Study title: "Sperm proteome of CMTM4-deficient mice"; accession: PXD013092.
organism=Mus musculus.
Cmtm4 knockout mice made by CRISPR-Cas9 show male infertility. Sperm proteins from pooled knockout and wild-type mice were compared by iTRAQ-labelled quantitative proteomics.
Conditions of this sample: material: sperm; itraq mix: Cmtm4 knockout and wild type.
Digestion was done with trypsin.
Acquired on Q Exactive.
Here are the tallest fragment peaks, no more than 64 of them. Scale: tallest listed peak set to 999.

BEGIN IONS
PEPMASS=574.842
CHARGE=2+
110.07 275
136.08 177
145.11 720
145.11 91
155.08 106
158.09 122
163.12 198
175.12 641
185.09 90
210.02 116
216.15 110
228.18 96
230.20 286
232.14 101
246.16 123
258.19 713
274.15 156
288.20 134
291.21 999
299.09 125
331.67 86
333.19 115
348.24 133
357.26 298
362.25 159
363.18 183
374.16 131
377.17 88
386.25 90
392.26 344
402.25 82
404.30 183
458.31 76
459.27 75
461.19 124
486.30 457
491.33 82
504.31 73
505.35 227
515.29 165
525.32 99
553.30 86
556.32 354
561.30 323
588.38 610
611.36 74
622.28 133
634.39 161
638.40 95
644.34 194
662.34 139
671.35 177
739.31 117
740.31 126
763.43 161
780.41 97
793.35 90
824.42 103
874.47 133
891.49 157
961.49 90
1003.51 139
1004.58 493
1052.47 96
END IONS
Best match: [iTRAQ4plex]-LQEEITK[iTRAQ4plex]
P(correct): 70%
Other candidates: [iTRAQ4plex]-LQEELTK[iTRAQ4plex] (30%)
Observed mass: 1147.669 Da
Assignments (first sequence):
ion	m/z
whole tag	145.11
a1	230.20
b1	258.19
y1	291.21
b2	386.25
y2	392.26
y3	505.35
b3	515.29
y4	634.39
b4	644.34
y5	763.43
y6-NH3	874.47
y6	891.49